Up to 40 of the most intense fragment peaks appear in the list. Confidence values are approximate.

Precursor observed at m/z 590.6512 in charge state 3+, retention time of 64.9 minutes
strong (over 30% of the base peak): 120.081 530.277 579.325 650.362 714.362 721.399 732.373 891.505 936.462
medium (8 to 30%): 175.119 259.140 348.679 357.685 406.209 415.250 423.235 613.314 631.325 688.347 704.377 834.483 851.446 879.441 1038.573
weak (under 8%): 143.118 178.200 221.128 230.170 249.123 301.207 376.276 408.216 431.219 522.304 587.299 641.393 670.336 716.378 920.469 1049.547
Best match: [TMT6plex]-ANDTTFGLAAGVFTR
Certainty: almost certain, 99%
Mods: a TMT 6/10/11-plex tag on the N-terminus; Molecular formula: C76[13C]4H125N20[15N]O24; Theoretical neutral mass: 1768.9311 Da; Mass error: +0.4 ppm; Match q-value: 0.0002; From protein: 4-trimethylaminobutyraldehyde dehydrogenase (Aldh9a1, Q9JLJ2); Residues: 412-426; Species: Mus musculus; Order taken from the database: F13-T14
Annotation:
- 120.081: immonium F
- 175.119: y(1)
- 221.128: TF-28 internal
- 230.170: tag ion
- 249.123: TF internal
- 259.140: y(2)-17
- 301.207: b(1)
- 406.209: y(3)-17
- 415.250: b(2)
- 423.235: y(3)
- 522.304: y(4)
- 530.277: b(3)
- 579.325: y(5)
- 613.314: b(4)-18
- 631.325: b(4)
- 650.362: y(6)
- 704.377: y(7)-17
- 714.362: b(5)-18
- 721.399: y(7)
- 732.373: b(5)
- 834.483: y(8)
- 851.446: a(6)
- 879.441: b(6)
- 891.505: y(9)
- 936.462: b(7)
- 1038.573: y(10)
- 1049.547: b(8)

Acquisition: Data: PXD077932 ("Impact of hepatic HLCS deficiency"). The sample material stems from Mus musculus. The sample: run type: fraction series; material: liver; genotype: Hlcs floxed; time: 24 h fasted; tmt mix: eGFP-injected control and iCre-injected Hlcs liver knockout; fraction: 6. Proteins were cut into peptides with trypsin. The peptide ions were fragmented by HCD; the mass spectrometer was Orbitrap Fusion Lumos.